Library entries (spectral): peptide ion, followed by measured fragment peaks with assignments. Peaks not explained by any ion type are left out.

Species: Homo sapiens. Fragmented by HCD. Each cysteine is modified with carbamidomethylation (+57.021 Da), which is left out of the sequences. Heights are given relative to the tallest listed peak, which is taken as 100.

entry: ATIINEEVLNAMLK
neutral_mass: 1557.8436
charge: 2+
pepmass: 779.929
masses: [129.103,130.087,145.098,147.113,155.082,173.093,187.145,197.129,199.181,215.140,216.098,227.176,228.135,244.094,260.198,268.166,286.177,299.172,317.128,341.219,357.177,371.266,373.136,391.238,399.263,430.213,462.276,472.205,496.277,576.319,642.346,689.403,788.472,917.515,1028.545,1046.558,1143.576,1160.601,1256.662,1273.687]
heights: [10,6,7,13,8,18,7,3,31,7,3,10,9,8,11,100,30,4,4,4,5,7,8,11,6,5,12,7,4,21,3,28,20,28,4,25,10,63,4,25]
annotation: ["y1-H2O","y1-NH3","a2","y1","b2-H2O","b2","internal-TI-CO","internal-TI-H2O","internal-II-CO","internal-TI","internal-NE-CO","internal-II","internal-IN","internal-NE","y2","b3-H2O","b3","internal-LNA","internal-NAM","internal-IIN","internal-INE","a4","internal-NEE","y3","b4","internal-LNAM","y4","internal-NEEV","b5-NH3","y5","b6","y6","y7","y8","y9-H2O","y9","y10-NH3","y10","y11-NH3","y11"]
Certainty: near certain

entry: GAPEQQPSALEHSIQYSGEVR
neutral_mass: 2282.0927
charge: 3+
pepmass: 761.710
masses: [199.107,227.103,257.123,274.187,327.165,337.150,355.161,455.228,460.252,483.220,498.257,547.281,579.292,588.291,611.276,635.312,709.362,710.345,719.017,723.356,744.870,779.391,788.379,827.915,836.917,838.403,891.942,892.434,900.943,951.490,955.976,956.462,964.974,1029.500,1038.519,1078.029,1175.575,1304.614,1417.707,1672.825]
heights: [11,23,5,11,2,2,25,2,2,21,5,7,2,7,2,2,4,14,62,2,4,2,2,4,100,15,15,32,5,13,7,25,10,14,22,7,15,8,4,5]
annotation: ["internal-PE-CO","internal-PE","internal-QQ","y2","a4","b4-H2O","b4","a5","y4","b5","internal-PSALE","y5","y10-H2O++","y10++","b6","internal-PSALEH","y12++","y6","y19+++","b14++","y13++","y14-H2O++","y14++","y15-H2O++","y15++","y7","y16-H2O++","y16-NH3++","y16++","y8","y17-H2O++","y17-NH3++","y17++","y18++","y9","y19++","y10","y11","y12","y15"]
Certainty: near certain

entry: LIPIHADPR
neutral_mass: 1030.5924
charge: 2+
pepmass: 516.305
masses: [110.072,158.092,175.119,183.149,199.181,209.103,211.144,227.175,251.150,254.161,255.145,272.172,298.151,324.130,348.203,403.220,419.241,437.214,458.236,534.267,595.295,708.379,760.435,805.431]
heights: [5,1,11,5,11,2,2,3,1,3,3,100,2,21,5,2,2,2,1,33,5,1,2,13]
annotation: ["H immonium","y1-NH3","y1","internal-IP-CO","a2","internal-HA","internal-IP","b2","internal-IH","y2-H2O","y2-NH3","y2","y5++","internal-HAD","internal-PIH","y7++","internal-PIHA","internal-IHAD","y4","internal-PIHAD","y5","y6","b7","y7"]
Certainty: near certain

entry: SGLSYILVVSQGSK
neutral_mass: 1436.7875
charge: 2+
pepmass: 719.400
masses: [129.102,130.086,136.075,145.060,147.112,201.122,223.106,251.101,258.143,291.165,327.165,345.175,364.185,419.223,457.276,480.245,490.229,506.256,508.242,593.329,603.307,605.323,621.324,704.390,734.404,817.476,930.561,1093.621,1180.655]
heights: [19,5,12,5,6,13,5,6,21,15,14,14,5,11,5,5,29,49,14,6,14,51,13,63,4,100,62,36,29]
annotation: ["y1-H2O","y1-NH3","Y immonium","b2","y1","internal-LS","internal-SY-CO","internal-SY","b3","y3","b4-H2O","b4","internal-LSY","y4","y9-NH3++","a5","b5-H2O","y5","b5","a6","b6-H2O","y6","b6","y7","b7","y8","y9","y10","y11"]
Certainty: near certain

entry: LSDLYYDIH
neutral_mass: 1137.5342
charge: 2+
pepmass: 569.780
masses: [110.072,136.077,156.078,173.130,183.114,201.125,229.120,249.161,251.152,269.163,277.157,298.142,316.153,384.190,392.185,401.241,429.236,442.164,479.216,547.255,555.251,710.318,823.399,938.428,1007.454,1025.464]
heights: [27,29,100,55,11,64,12,8,9,53,8,45,77,26,17,11,5,38,4,45,14,54,18,27,9,29]
annotation: ["H immonium","Y immonium","y1","a2","b2-H2O","b2","internal-DL","internal-LY-CO","y2-H2O","y2","internal-LY","b3-H2O","b3","y3","internal-DLY","a4","b4","internal-YYD","internal-SDLY","y4","internal-DLYY","y5","y6","y7","y8-H2O","y8"]
Certainty: near certain